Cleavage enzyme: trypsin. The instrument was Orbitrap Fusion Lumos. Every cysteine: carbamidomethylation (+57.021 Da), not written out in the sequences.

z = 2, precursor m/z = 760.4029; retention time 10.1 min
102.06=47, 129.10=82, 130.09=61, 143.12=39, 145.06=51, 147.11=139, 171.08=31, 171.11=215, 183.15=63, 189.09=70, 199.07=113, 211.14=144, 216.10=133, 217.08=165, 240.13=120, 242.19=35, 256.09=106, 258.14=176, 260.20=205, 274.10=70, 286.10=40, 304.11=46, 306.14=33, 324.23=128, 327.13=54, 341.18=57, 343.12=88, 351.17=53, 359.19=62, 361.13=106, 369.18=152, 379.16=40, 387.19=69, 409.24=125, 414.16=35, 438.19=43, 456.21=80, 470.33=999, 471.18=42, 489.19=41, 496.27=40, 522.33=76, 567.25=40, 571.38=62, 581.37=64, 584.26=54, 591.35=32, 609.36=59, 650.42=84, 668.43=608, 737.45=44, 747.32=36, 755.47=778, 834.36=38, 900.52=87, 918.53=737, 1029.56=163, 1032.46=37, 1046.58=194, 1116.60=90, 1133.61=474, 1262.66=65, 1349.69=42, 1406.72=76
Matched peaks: 470.33 = y4, 755.47 = y7, 918.53 = y8, 668.43 = y6, 1133.61 = y10, 171.11 = b2, 260.20 = y2, 1046.58 = y9, 258.14 = b3, 217.08 = SE internal, 1029.56 = y9-NH3, 369.18 = b4-H2O, 211.14 = PL internal, 147.11 = y1, 216.10 = SQ internal, 324.23 = PLL internal, 409.24 = PTPL internal, 240.13 = b3-H2O, 199.07 = SE-H2O internal, 256.09 = GSE-H2O internal, 361.13 = GSES internal, 900.52 = y8-H2O, 650.42 = y6-H2O, 129.10 = y1-H2O, 456.21 = b5-H2O, 1406.72 = y13, 522.33 = PTPLL internal, 274.10 = GSE internal, 189.09 = SE-CO internal, 387.19 = b4, 1262.66 = y11, 183.15 = PL-CO internal, 571.38 = y5, 359.19 = a4, 130.09 = y1-NH3, 584.26 = b6-H2O, 145.06 = GS internal, 102.06 = imm. E, 304.11 = SES internal, 737.45 = y7-H2O, 1349.69 = y12, 286.10 = SES-H2O internal, 379.16 = SQY internal, 143.12 = a2, 834.36 = b8-H2O, 1032.46 = b10-H2O, 242.19 = y2-H2O
Best hit: LGSESQYSPTPLLK (confident, 99%)
Monoisotopic mass: 1518.7930 Da | Mass error: -1.1 ppm | Share of listed intensity explained: 90% | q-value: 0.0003 | Stretches of unproven order: P11-L12